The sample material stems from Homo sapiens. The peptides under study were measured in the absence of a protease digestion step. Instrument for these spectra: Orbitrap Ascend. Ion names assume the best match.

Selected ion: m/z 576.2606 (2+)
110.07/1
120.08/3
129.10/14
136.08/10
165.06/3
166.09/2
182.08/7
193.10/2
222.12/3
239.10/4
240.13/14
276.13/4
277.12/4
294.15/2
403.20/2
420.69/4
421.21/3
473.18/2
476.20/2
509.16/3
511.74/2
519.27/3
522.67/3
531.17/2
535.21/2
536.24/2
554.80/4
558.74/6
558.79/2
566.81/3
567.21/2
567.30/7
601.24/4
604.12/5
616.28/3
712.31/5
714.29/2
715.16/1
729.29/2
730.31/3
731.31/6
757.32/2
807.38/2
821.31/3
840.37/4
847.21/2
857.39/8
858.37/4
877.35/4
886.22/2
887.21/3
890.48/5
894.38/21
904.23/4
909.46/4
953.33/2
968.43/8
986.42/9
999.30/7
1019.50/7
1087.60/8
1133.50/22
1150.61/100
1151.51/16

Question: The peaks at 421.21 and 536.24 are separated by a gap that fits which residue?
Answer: The interval measures 115.03 and matches aspartate (D), residue mass 115.03.

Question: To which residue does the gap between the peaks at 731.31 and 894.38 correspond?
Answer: Observed difference: 163.07. Matching residue: tyrosine (Y). Residue mass: 163.06.

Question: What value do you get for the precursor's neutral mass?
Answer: 1150.507 Da, from (m/z − 1.00728) × 2.

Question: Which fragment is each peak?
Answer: 894.38 y7, 1151.51 precursor, 240.13 b2-H2O, 136.08 Imm-Y, 968.43 b8-H2O, 731.31 y6, 712.31 b6-H2O, 877.35 y7-NH3, 858.37 b7, 840.37 b7-H2O, 276.13 y2-H2O, 420.69 b7-H2O^2+, 277.12 y2-NH3, 120.08 Imm-F, 616.28 y5, 421.21 b3, 730.31 b6, 473.18 int YDGH, 294.15 y2, 166.09 y1, 536.24 b4, 714.29 y6-NH3, 511.74 y8^2+, 403.20 b3-H2O, 110.07 Imm-H

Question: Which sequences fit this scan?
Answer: EKYDGHQQF [confident]

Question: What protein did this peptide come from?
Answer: E3 ubiquitin-protein ligase SIAH1 (SIAH1, Q8IUQ4), residues 197 to 205.

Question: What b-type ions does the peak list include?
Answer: b3, b4, b6 and b7.

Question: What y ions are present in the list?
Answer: y1, y2, y5, y6, y7 and y8.

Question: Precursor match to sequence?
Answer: The calculated m/z equals 576.2594; accordingly, the error equals +2.0 ppm.